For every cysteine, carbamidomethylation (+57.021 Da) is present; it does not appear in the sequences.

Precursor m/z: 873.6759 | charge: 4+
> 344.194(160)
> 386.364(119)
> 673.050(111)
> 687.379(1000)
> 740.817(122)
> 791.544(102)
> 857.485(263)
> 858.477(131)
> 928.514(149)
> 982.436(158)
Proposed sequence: QASGDHEVASPQTGDLQEFPGLGNGAAAVPVSAASR
Confidence: tentative
Precursor neutral mass: 3490.674 Da
Peaks accounted for:
687.379	y7
857.485	y9
344.194	y7++
982.436	b10
928.514	y10
740.817	b15++

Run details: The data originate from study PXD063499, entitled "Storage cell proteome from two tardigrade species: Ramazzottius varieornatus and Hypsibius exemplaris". The study's record names Ramazzottius varieornatus and Hypsibius exemplaris. The sample: material: storage cells; treatment: starved 48 h. Proteins were subjected to digestion with trypsin. Which instrument and fragmentation? Orbitrap Exploris 480 and HCD.